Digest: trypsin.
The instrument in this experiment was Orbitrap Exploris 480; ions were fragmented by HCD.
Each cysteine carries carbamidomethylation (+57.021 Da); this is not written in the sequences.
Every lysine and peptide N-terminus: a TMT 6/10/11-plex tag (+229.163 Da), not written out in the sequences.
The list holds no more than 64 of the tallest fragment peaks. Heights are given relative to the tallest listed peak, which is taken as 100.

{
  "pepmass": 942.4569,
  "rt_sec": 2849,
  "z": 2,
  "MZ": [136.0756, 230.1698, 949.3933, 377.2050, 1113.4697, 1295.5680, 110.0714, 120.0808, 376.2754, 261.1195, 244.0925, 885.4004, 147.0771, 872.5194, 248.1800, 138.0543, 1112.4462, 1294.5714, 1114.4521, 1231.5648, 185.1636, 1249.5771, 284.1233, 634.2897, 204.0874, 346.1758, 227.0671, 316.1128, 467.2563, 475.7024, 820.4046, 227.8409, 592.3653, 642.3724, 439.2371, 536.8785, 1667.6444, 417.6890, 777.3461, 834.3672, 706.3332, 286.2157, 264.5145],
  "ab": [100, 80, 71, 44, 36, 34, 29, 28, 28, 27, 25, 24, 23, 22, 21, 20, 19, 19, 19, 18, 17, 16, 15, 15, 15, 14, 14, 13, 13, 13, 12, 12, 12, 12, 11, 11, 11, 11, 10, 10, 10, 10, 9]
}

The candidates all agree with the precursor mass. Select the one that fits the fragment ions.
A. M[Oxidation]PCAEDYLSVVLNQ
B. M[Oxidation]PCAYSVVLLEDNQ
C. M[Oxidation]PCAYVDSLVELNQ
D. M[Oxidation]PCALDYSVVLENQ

Which one? A, M[Oxidation]PCAEDYLSVVLNQ.

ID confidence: 0.99
Ion assignments: 136.0756 -> imm. Y, 147.0771 -> y1, 230.1698 -> intact tag, 244.0925 -> y2-NH3, 261.1195 -> y2, 316.1128 -> internal-AED, 377.2050 -> b1, 634.2897 -> b3, 834.3672 -> b5, 885.4004 -> b6-CH4SO, 949.3933 -> b6, 1112.4462 -> b7, 1294.5714 -> b9-H2O